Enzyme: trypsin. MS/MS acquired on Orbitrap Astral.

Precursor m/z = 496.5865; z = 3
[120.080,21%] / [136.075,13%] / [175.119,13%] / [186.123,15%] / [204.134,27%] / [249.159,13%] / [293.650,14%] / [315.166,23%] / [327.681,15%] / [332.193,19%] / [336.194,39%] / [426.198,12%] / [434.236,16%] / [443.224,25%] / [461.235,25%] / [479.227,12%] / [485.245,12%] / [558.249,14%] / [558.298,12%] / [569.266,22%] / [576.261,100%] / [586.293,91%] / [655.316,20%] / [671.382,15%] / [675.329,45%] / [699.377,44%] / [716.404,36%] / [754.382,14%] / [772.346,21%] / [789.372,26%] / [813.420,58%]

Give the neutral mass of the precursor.
Mass (neutral) 1486.738 Da, computed as (m/z − 1.00728) × 3.

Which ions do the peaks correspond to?
204.13: y2+, 332.19: y3+, 461.24: y4+, 576.26: y5+, 675.33: y6+, 789.37: y7+, 586.29: b5+, 293.65: b5++, 699.38: b6+, 813.42: b7+, 186.12: y2-H2O+, 315.17: y3-NH3+, 443.22: y4-H2O+, 558.25: y5-H2O+, 772.35: y7-NH3+, 569.27: b5-NH3+, 558.30: a5+, 671.38: a6+

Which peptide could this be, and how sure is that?
SDRLNLNVDEQGK [very strong, 99%]

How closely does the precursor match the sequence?
The expected m/z is 496.5865, making the error +0.1 ppm.

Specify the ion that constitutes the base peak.
The peak at m/z 576.261 is y5+: the last 5 residues (DEQGK), charge 1+.

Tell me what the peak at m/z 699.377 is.
The signal at m/z 699.377 corresponds to b6+, namely the first 6 residues (SDRLNL), charge 1+.

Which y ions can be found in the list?
y2, y3, y4, y5, y6 and y7.